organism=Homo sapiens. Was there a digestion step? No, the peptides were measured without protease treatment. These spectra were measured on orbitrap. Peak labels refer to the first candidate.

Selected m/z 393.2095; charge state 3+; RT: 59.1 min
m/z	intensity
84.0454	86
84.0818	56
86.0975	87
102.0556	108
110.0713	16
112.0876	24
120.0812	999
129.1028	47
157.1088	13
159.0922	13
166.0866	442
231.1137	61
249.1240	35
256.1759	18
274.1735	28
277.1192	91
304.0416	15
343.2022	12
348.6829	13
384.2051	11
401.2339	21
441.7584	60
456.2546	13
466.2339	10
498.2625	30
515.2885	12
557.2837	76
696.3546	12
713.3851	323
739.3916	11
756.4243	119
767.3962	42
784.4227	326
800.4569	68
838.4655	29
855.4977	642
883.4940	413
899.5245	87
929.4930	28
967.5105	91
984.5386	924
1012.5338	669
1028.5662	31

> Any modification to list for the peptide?
No, there is none to report.

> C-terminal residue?
Phenylalanine, symbol F.

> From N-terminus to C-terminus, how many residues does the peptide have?
9 residues in total.

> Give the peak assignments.
84.0454 imm(E-H2O), 102.0556 imm(E), 112.0876 imm(R-NH3), 120.0812 imm(F), 159.0922 imm(W), 166.0866 y1, 256.1759 b2, 277.1192 y2-H2O, 348.6829 b5-NH3(2+), 384.2051 b6-NH3(2+), 456.2546 internal-RAVE, 498.2625 b8-NH3(2+), 557.2837 b4, 696.3546 b5-NH3, 713.3851 b5, 756.4243 a6, 767.3962 b6-NH3, 784.4227 b6, 855.4977 a7, 883.4940 b7, 984.5386 a8, 1012.5338 b8

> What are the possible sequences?
- RVWDRAVEF: 0.99

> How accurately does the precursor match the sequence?
Taking 393.2086 as the calculated m/z, the error equals +2.3 ppm.

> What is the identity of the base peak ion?
The peak at m/z 120.0812 is imm(F): the immonium ion of phenylalanine.

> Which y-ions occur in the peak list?
y1.